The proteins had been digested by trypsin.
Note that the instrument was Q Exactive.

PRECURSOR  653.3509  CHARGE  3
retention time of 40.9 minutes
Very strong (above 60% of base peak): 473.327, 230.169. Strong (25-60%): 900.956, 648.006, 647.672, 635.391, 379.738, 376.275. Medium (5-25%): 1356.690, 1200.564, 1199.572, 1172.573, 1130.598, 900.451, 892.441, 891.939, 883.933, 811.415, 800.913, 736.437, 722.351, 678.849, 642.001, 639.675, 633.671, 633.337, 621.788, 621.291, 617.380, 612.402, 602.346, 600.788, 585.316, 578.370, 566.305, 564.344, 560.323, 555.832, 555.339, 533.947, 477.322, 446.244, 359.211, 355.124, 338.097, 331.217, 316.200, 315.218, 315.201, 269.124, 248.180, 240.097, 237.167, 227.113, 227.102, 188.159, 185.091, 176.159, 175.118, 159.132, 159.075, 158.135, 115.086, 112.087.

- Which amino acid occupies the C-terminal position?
  The residue is lysine (K).

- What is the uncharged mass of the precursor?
  1957.031 Da, the result of (m/z minus 1.00728) times 3.

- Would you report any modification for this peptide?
  Yes, the peptide bears a TMT 6/10/11-plex tag on the N-terminus and a TMT 6/10/11-plex tag on K12.

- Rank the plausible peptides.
  [+229.1629]-ESRPENEEERPK[+229.1629], near certain

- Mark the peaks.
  {"112.087": "imm R-NH3", "230.169": "tag ion", "237.167": "y2++", "315.218": "y3++", "331.217": "a1", "359.211": "b1", "376.275": "y1", "379.738": "y4++", "446.244": "b2", "473.327": "y2", "533.947": "y11+++", "585.316": "b3-NH3", "600.788": "b8++", "602.346": "b3", "612.402": "y3-NH3", "647.672": "parent-NH3+++", "648.006": "parent-NH3+++ isotope", "678.849": "y9++", "811.415": "b5-NH3", "1130.598": "y7", "1172.573": "a8", "1200.564": "b8", "1356.690": "y9"}